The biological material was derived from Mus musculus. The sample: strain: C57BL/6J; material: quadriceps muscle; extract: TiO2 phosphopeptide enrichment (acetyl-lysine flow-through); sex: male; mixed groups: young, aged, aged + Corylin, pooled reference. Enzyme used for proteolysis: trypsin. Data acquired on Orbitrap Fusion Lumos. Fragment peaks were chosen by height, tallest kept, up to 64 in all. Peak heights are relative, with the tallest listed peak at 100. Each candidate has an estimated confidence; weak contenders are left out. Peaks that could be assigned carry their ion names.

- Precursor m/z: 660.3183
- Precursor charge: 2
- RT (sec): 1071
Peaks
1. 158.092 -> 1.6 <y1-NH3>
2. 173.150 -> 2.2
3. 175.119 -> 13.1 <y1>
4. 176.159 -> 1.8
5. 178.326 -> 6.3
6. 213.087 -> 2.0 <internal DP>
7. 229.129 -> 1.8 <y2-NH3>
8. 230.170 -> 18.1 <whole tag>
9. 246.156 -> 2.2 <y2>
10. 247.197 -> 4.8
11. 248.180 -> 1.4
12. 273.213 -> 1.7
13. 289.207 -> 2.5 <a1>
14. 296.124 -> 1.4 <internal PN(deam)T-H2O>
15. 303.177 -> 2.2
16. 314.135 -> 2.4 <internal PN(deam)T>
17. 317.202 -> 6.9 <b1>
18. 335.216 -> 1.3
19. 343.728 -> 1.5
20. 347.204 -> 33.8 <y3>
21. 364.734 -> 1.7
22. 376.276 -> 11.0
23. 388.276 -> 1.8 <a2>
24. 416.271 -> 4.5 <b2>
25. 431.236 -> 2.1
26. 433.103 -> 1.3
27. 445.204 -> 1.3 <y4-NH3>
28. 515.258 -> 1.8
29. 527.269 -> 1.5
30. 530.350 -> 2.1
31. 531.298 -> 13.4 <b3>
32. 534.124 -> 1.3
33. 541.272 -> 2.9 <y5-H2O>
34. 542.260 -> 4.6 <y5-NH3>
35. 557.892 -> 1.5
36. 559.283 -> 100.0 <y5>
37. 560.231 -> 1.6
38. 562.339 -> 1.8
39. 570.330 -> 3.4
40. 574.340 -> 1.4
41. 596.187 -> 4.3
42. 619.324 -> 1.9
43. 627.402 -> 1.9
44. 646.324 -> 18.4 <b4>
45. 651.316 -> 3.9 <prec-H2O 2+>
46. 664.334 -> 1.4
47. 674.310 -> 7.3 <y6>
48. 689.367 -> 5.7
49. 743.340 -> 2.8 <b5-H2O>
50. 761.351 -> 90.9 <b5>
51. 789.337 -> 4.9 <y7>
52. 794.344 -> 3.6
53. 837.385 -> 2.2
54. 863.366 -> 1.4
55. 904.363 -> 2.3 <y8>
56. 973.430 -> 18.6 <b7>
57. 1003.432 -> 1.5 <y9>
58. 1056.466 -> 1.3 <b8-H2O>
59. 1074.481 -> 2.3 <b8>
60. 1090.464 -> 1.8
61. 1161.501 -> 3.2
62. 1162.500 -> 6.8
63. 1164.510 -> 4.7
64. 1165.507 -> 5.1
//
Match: (tmt)-SVDDDPN(deam)TAR (99%)
PTMs: a TMT 6/10/11-plex tag on the N-terminus and deamidation on N7
Precursor error: +1.3 ppm
Matched intensity: 79%
Backbone bonds with an ion: 8 of 9
Protein's organism: Mus musculus
Precursor neutral mass: 1318.622 Da